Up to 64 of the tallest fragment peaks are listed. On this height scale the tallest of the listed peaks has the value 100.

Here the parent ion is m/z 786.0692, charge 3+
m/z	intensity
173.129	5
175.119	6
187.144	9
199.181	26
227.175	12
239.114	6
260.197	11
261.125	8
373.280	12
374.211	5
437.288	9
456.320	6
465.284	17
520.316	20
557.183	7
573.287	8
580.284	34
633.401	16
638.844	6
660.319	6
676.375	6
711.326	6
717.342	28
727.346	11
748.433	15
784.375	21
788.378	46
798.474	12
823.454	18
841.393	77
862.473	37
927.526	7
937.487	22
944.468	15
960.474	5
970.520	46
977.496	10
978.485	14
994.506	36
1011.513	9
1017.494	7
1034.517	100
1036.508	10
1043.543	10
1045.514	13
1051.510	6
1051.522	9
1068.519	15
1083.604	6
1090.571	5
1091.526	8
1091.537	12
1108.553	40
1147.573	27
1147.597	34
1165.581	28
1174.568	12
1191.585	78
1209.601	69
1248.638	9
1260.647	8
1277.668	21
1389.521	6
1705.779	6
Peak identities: 260.197 [y2] | 373.280 [y3] | 187.144 [y3 2+] | 520.316 [y4] | 633.401 [y5] | 748.433 [y6] | 862.473 [y7] | 1034.517 [y8] | 1147.597 [y9] | 1248.638 [y10] | 227.175 [b2] | 465.284 [b4] | 676.375 [b6] | 823.454 [b7] | 937.487 [b8] | 994.506 [b9] | 1108.553 [b10] | 1209.601 [b11] | 456.320 [y4-CH4SO] | 798.474 [y7-CH4SO] | 970.520 [y8-CH4SO] | 1017.494 [y8-NH3] | 1083.604 [y9-CH4SO] | 977.496 [b9-NH3] | 1091.526 [b10-NH3] | 1191.585 [b11-H2O] | 1705.779 [b15-H2O] | 199.181 [a2] | 437.288 [a4] | 239.114 [internal-TH] | 261.125 [internal-IM(ox)] | 374.211 [internal-IM(ox)L]
Top candidate: IITHPNFNGNTLD(cam)NDIM(ox)LIK
Estimated probability: 90%
Chemical formula: C103H166N28O33S
Theoretical neutral mass: 2355.1893 Da
Matched intensity: 59%
Source protein: Trypsin (P00761)
Position in protein: 78-97
Protein's organism: Sus scrofa
Precursor neutral mass: 2355.186 Da

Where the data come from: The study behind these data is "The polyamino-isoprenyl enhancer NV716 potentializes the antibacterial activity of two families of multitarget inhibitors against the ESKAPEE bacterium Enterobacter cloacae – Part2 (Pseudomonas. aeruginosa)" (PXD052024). Sample organism: Pseudomonas aeruginosa BWHPSA046. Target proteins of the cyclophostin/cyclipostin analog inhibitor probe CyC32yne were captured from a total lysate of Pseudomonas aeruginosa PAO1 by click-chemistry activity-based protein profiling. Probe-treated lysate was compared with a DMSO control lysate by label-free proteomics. Sample conditions: strain: PAO1; material: total cell lysate; extract: streptavidin enrichment of desthiobiotin-clicked proteins. Digest: trypsin. These spectra were measured on Q Exactive Plus. Note that fragments of known charge are reported as if singly charged.